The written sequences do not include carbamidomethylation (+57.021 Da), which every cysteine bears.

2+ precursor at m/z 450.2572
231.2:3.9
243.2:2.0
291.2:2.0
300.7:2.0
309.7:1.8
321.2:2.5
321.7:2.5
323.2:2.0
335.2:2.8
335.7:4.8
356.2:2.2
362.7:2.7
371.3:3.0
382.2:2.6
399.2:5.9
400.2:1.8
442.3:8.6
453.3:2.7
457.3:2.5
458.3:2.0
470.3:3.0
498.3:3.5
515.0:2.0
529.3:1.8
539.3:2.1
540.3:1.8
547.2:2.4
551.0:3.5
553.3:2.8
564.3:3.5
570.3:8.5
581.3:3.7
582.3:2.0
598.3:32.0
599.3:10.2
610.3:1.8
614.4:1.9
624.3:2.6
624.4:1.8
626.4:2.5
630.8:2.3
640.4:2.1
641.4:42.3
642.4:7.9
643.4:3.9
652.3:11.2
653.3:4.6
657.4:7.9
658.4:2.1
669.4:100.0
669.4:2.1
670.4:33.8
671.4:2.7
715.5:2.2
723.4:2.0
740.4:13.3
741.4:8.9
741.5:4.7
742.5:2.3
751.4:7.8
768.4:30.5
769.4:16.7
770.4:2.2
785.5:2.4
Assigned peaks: 231.2 = y2 | 657.4 = y6 | 785.5 = y7 | 243.2 = b2 | 399.2 = b3 | 470.3 = b4 | 598.3 = b5 | 669.4 = b6 | 768.4 = b7 | 640.4 = y6-17 | 382.2 = b3-17 | 453.3 = b4-17 | 581.3 = b5-17 | 652.3 = b6-17 | 751.4 = b7-17 | 371.3 = a3 | 570.3 = a5 | 641.4 = a6 | 740.4 = a7 | 400.2 = b3 13C | 599.3 = b5 13C | 653.3 = b6-17 13C | 658.4 = y6 13C | 769.4 = b7 13C
Match: NQRAQAVL, high, 99%
Precursor mass error: +1.5 ppm
Protein: Polypyrimidine tract-binding protein 2 (PTBP2, Q9UKA9)
Residues: 143-150
Taxon: Homo sapiens
Neutral mass: 898.500 Da
Order taken from the database: none

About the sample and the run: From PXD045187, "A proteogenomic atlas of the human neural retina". Biological source: Homo sapiens. Recorded for this sample: material: neural retina; clinical group: healthy (no visual impairment). Digestion of the proteins employed chymotrypsin. The peptides were measured on timsTOF Pro 2. The fragment scans are low resolution (about ±0.5 m/z).